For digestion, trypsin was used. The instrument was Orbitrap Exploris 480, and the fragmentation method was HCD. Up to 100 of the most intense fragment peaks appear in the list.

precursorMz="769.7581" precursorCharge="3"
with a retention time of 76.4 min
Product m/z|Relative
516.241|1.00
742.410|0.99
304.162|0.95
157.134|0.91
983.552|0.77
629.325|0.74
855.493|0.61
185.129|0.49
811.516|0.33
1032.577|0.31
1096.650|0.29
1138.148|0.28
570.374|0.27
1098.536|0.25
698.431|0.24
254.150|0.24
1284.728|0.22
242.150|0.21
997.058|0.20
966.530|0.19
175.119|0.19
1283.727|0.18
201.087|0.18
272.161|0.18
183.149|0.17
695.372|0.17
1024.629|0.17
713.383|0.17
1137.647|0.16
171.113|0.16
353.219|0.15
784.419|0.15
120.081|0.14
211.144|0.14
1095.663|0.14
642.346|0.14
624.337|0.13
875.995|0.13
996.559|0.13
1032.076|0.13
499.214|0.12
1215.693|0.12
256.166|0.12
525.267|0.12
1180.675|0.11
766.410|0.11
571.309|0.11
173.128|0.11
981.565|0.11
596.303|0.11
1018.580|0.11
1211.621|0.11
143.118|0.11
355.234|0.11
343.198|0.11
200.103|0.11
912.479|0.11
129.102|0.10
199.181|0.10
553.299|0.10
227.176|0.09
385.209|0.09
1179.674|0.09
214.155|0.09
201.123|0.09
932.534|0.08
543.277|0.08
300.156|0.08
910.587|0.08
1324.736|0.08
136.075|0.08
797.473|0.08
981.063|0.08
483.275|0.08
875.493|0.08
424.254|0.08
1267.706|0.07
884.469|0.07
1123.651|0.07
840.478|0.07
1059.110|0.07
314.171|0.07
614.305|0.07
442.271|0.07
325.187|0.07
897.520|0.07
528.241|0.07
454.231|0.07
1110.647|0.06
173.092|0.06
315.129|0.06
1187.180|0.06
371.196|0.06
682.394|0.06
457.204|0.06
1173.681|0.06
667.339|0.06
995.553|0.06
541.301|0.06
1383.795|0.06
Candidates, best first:
* VATVAEAAAQADLIQILLPDER 99%
Modified residues: none
Chemical formula: C101H171N27O34
Theoretical neutral mass: 2306.2482 Da
Mass error: +1.9 ppm
Bond coverage: 17 of 21
Interpreted peaks:
ion	m/z
a2	143.118
b2	171.113
int(AT)	173.092
int(TV-CO)	173.128
y1	175.119
int(LP-CO)	183.149
int(LI-CO)	199.181
int(AQ)	200.103
int(AE)	201.087
int(TV)	201.123
int(LP)	211.144
int(IQ-CO)	214.155
int(LI)	227.176
int(IQ)	242.150
b3-H2O	254.150
b3	272.161
int(VAE)	300.156
y2	304.162
int(QAD)	315.129
int(ATVA)	343.198
b4-H2O	353.219
int(LIQ)	355.234
int(VAEA)	371.196
b5-H2O	424.254
b5	442.271
y8-H2O++	483.275
y4-NH3	499.214
y4	516.241
b6-H2O	553.299
b6	571.309
b7-H2O	624.337
y5	629.325
b7	642.346
b8-H2O	695.372
b8	713.383
y6	742.410
b9-H2O	766.410
b9	784.419
y7	855.493
b10	912.479
y8-NH3	966.530
y8	983.552
b12	1098.536
b13	1211.621